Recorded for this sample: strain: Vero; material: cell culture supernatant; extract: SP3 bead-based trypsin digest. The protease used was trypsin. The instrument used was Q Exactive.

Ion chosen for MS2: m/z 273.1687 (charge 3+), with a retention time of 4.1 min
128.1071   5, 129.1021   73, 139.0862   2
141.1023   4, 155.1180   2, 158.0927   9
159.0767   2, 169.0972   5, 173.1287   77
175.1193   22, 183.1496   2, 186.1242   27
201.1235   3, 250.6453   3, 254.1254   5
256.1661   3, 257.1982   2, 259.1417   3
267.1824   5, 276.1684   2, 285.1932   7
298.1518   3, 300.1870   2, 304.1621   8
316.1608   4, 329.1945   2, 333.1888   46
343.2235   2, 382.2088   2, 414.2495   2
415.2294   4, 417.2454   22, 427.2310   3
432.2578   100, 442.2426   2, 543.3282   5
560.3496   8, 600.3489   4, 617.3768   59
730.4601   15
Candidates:
1. SLGKVGTR	99%
Mods: none
Formula: C34H64N12O11
Precursor mass error: +3.1 ppm
Share of listed intensity explained: 72%
Source protein: Albumin (ALB, P02769)
Location: 452-459
Measured neutral mass: 816.484 Da
Labelled peaks: 158.0927 is y1-NH3 | 159.0767 is internal GT | 173.1287 is a2 | 175.1193 is y1 | 186.1242 is internal GK | 201.1235 is b2 | 259.1417 is y2-NH3 | 276.1684 is y2 | 285.1932 is internal GKV | 300.1870 is y6-H2O^2 | 316.1608 is y3-NH3 | 333.1888 is y3 | 414.2495 is y4-H2O | 415.2294 is y4-NH3 | 432.2578 is y4 | 543.3282 is y5-NH3 | 560.3496 is y5 | 600.3489 is y6-NH3 | 617.3768 is y6 | 730.4601 is y7